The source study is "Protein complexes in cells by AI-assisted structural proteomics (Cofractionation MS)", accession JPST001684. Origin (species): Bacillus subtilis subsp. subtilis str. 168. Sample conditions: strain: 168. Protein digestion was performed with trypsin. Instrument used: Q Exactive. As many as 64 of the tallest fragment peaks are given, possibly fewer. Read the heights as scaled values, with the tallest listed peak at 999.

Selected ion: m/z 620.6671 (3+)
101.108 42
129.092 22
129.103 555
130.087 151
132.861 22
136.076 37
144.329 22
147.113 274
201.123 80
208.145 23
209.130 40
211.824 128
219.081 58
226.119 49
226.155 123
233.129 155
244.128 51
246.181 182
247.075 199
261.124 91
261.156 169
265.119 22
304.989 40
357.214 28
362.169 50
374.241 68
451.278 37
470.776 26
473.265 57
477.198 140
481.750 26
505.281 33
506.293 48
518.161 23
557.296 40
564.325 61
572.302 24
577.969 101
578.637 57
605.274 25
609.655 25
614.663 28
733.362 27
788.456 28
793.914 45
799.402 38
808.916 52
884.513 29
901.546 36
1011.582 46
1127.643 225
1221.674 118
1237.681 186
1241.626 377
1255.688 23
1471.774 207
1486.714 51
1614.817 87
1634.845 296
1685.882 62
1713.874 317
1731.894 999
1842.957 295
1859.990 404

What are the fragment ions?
{"y1 +K": 147.113, "y2 +V": 246.181, "y6": 788.456, "y7 +I": 901.546, "y7++": 451.278, "y9 +PE": 1127.643, "y9++": 564.325, "y10 +Q": 1255.688, "y12 +TD": 1471.774, "y13 +Y": 1634.845, "y14 +P": 1731.894, "y14+++": 577.969, "b2 +KP": 226.155, "b13": 1614.817, "b14 +V": 1713.874, "y1-H2O": 129.103, "y1-NH3": 130.087, "y3-H2O": 357.214, "y7-NH3": 884.513, "y10-H2O": 1237.681, "y13-H2O++": 808.916, "b2-H2O": 208.145, "b2-NH3": 209.130, "b13-NH3++": 799.402, "a1": 101.108, "a14": 1685.882, "prec-H2O+++": 614.663, "prec": 1859.990, "int. QP": 226.119, "int. PY-CO": 233.129, "int. PY": 261.124, "int. YT": 265.119, "int. PYT": 362.169, "int. PYTD": 477.198, "imm Y": 136.076}

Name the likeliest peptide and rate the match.
- KPYTDQPEIKREEVK [99%]